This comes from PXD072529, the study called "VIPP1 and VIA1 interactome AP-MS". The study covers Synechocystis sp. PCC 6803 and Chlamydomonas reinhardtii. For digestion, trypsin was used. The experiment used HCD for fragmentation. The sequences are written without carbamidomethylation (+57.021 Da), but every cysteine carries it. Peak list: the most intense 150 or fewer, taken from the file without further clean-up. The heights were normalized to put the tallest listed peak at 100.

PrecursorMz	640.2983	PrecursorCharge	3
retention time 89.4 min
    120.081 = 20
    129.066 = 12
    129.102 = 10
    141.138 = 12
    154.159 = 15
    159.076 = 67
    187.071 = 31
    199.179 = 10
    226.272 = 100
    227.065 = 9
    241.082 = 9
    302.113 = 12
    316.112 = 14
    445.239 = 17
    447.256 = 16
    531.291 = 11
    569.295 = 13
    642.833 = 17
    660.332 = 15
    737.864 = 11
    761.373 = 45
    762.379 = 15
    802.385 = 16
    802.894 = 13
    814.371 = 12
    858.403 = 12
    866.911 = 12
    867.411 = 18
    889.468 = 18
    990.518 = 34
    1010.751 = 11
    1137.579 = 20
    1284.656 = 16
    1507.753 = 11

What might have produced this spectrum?
DAEEW(kyn)FFTKTEELNR
Probability: 90%
Next best: n/a

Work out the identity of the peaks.
531.291 [y4+], 660.332 [y5+], 761.373 [y6+], 889.468 [y7+], 445.239 [y7++], 990.518 [y8+], 1137.579 [y9+], 569.295 [y9++], 1284.656 [y10+], 642.833 [y10++], 737.864 [y11++], 802.385 [y12++], 866.911 [y13++], 187.071 [b2+], 316.112 [b3+], 858.403 [y13-NH3++], 159.076 [a2+], 120.081 [F immonium], 762.379 [y6+ M+1], 867.411 [y13++ M+1]

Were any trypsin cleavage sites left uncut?
1, C-terminal to K9.

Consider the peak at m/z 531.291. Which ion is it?
What appears at m/z 531.291 is y4+, namely the last 4 residues (ELNR), charge 1+.

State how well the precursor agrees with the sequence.
With a calculated m/z of 640.2988, the error comes to -0.7 ppm.